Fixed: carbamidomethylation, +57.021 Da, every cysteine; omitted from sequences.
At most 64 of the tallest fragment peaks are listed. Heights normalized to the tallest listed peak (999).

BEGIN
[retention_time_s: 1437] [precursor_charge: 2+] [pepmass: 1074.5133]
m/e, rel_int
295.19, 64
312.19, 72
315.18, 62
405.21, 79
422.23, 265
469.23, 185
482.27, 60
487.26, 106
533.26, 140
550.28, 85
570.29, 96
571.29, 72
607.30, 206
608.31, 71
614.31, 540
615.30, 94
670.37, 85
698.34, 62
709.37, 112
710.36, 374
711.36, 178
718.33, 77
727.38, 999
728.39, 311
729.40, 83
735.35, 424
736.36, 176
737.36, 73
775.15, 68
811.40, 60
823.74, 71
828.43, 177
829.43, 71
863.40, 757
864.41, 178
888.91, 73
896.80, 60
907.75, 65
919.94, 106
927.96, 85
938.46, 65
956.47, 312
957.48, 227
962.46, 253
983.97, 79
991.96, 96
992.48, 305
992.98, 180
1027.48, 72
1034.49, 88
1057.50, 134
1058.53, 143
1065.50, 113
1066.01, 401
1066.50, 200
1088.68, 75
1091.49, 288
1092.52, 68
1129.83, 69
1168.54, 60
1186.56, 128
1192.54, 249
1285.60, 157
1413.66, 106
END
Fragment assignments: 422.23 y3 +QQF; 550.28 y4 +Q; 607.30 y5 +G; 735.35 y6 +Q; 863.40 y7 +Q; 962.46 y8 +V; 1091.49 y9 +E; 1192.54 y10 +T; 614.31 b6; 727.38 b7 +I; 828.43 b8 +T; 956.47 b9 +Q; 1057.50 b10 +T; 1186.56 b11 +E; 1285.60 b12 +V; 1413.66 b13 +Q; 405.21 y3-NH3; 533.26 y4-NH3; 718.33 y6-NH3; 469.23 b5-NH3; 709.37 b7-H2O; 710.36 b7-NH3; 811.40 b8-NH3; 938.46 b9-H2O; 1168.54 b11-H2O; 1066.01 p-H2O^2+; 1066.50 p-NH3^2+; 608.31 y5 iso1; 615.30 b6 iso1; 711.36 b7-NH3 iso1; 728.39 b7 iso1; 736.36 y6 iso1; 829.43 b8 iso1; 864.41 y7 iso1; 957.48 b9 iso1; 1092.52 y9 iso1
Proposed sequence: ATNAQQITQTEVQQGQQQF (confidence 0.99)
PTMs: none
Precursor mass error: -5.7 ppm
Matched intensity: 76%
Backbone bonds with an ion: 11 of 18
Measured neutral mass: 2147.012 Da
Order not fixed by the main ion series: A1-Q6, Q17-F19

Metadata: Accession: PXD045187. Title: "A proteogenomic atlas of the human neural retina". The sample under study is from Homo sapiens. The sample: material: neural retina; clinical group: healthy (no visual impairment). The protease here was chymotrypsin. Instrument used: timsTOF Pro 2. Fragment m/z values are accurate only to about 0.5.